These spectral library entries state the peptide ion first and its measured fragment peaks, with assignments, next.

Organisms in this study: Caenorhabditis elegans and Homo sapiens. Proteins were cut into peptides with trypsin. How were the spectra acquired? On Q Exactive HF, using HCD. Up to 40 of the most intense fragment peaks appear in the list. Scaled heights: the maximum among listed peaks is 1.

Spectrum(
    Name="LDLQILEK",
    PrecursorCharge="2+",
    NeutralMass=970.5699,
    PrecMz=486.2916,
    peak_mz=np.array([70.065, 72.081, 84.044, 84.081, 86.096, 88.039, 101.071, 110.071, 120.080, 129.102, 130.086, 147.112, 169.097, 169.133, 183.113, 197.092, 197.128, 201.123, 229.118, 242.149, 258.144, 260.196, 268.165, 276.151, 294.180, 303.635, 337.151, 348.191, 355.235, 357.175, 365.145, 365.217, 389.238, 412.254, 464.289, 502.319, 528.208, 561.339, 599.244, 743.472]),
    height=np.array([0.077, 0.295, 0.050, 0.249, 1.000, 0.337, 0.036, 0.127, 0.145, 0.264, 0.262, 0.335, 0.091, 0.035, 0.073, 0.031, 0.043, 0.097, 0.091, 0.061, 0.038, 0.045, 0.077, 0.036, 0.112, 0.033, 0.031, 0.035, 0.032, 0.042, 0.099, 0.031, 0.061, 0.034, 0.032, 0.039, 0.077, 0.123, 0.168, 0.043]),
    ann=["", "", "imm E-18", "imm K-17", "imm L/I", "imm D", "imm Q", "", "", "y1-18", "y1-17", "y1", "", "", "", "", "", "a2", "b2", "internal LQ", "y2-18", "", "", "y2", "", "", "", "", "internal LQI", "internal DLQ", "", "", "y3", "", "", "y4", "", "", "", "y6"]
)
Certainty: near certain, 99%

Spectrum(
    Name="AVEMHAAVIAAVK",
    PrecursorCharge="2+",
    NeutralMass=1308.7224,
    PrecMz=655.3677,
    peak_mz=np.array([101.071, 102.055, 104.053, 110.071, 116.070, 120.080, 129.102, 130.086, 136.076, 143.118, 147.112, 155.117, 159.091, 170.060, 171.112, 175.118, 177.101, 183.113, 187.144, 199.107, 200.139, 215.139, 218.150, 221.760, 246.155, 246.180, 300.155, 303.662, 312.177, 322.101, 323.105, 388.257, 437.190, 473.276, 710.330, 733.353, 742.483, 775.393, 809.401, 925.521]),
    height=np.array([0.158, 0.232, 0.188, 0.737, 0.259, 0.666, 0.819, 1.000, 0.739, 0.673, 0.963, 0.169, 0.538, 0.248, 0.555, 0.507, 0.288, 0.195, 0.782, 0.180, 0.396, 0.147, 0.245, 0.168, 0.149, 0.265, 0.249, 0.229, 0.255, 0.160, 0.273, 0.153, 0.169, 0.282, 0.141, 0.157, 0.327, 0.197, 0.346, 0.141]),
    ann=["", "imm E", "imm M", "imm H", "", "", "y1-18", "y1-17", "", "a2", "y1", "", "", "", "b2", "", "", "", "", "", "", "", "", "", "", "y2", "b3", "", "", "", "", "y4", "", "", "b7", "", "y8", "", "b8", ""]
)
Certainty: near certain, 99%